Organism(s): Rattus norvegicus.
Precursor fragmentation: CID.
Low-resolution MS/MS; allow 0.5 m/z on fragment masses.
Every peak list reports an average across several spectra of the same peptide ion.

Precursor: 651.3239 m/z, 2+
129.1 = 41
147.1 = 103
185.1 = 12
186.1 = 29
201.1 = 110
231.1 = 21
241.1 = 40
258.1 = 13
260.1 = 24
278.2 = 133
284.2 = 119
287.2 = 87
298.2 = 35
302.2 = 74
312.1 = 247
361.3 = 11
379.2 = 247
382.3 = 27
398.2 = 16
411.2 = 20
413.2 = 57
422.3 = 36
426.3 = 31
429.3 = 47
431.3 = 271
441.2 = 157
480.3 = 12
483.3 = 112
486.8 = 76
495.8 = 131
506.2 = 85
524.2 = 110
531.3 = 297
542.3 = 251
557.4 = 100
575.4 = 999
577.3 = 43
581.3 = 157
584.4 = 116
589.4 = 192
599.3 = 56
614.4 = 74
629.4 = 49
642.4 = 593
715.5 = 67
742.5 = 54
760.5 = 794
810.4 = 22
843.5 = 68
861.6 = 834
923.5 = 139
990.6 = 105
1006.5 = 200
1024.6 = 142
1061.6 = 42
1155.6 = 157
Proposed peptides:
* Q[Gln->pyro-Glu]EAETGKPVTMK (prob. 99%)
Modifications: cyclisation to pyroglutamate on Q1
Formula: C55H92N14O20S
Monoisotopic mass: 1300.6333 Da
Matched intensity: 84%
Backbone bonds with an ion: 9 of 11
Residues the ladder does not order: Q1-E2, P8-V9
Interpreted peaks:
y1: 147.1
y2: 278.2
y3: 379.2
y5: 575.4
y7: 760.5
y8: 861.6
y8^2+: 431.3
y9: 990.6
y9^2+: 495.8
y10: 1061.6
y10^2+: 531.3
b2: 241.1
b3: 312.1
b4: 441.2
b5: 542.3
b6: 599.3
b9: 923.5
b10: 1024.6
b11: 1155.6
y1-H2O: 129.1
y2-H2O: 260.1
y3-H2O: 361.3
y5-H2O: 557.4
y7-H2O: 742.5
y8-H2O: 843.5
y8-H2O^2+: 422.3
y9-H2O^2+: 486.8
b5-H2O: 524.2
b6-H2O: 581.3
b10-H2O: 1006.5
a3: 284.2
a4: 413.2
parent-H2O^2+: 642.4